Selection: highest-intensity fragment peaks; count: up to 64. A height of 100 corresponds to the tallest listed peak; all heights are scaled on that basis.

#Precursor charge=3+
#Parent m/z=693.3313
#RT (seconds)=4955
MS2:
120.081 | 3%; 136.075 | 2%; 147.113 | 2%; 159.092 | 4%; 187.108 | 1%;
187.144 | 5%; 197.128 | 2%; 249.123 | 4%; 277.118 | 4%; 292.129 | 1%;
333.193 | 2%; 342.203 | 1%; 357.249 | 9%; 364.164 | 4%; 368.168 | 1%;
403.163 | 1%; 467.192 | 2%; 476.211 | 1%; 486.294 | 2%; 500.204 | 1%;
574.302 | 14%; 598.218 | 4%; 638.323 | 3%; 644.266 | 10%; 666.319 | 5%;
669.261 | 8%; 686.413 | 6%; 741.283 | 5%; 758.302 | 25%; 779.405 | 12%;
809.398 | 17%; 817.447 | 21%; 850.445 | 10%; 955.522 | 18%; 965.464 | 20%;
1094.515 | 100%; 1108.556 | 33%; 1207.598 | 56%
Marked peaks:
ion	m/z
y5	500.204
y7	644.266
y8	758.302
b6	666.319
b7	779.405
b8	850.445
b9	965.464
b10	1094.515
b11	1207.598
y8-NH3	741.283
a2	187.108
a6	638.323
Possible peptides:
- VDTVNHLADELINSGHSDAA | very likely
Mods: none
Chemical formula: C86H136N26O34
Calculated monoisotopic mass: 2076.9712 Da
Bond coverage: 9 of 19
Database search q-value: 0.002
Source protein: Spectrin beta chain, non-erythrocytic 1 (SPTBN1, Q01082)
Protein positions: 1755-1774
Species: Homo sapiens
Precursor neutral mass: 2076.972 Da
Specificity: one end was not made by the enzyme
Order not fixed by the main ion series: V1-H6, S14-G15, H16-A20

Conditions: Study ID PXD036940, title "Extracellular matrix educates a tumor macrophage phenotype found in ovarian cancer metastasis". organism=Homo sapiens. Sample details: clinical group: ovarian cancer metastasis; extract: ECM enrichment, urea solubilization, trypsin digest. Proteolysis: trypsin. Spectrometer: Q Exactive.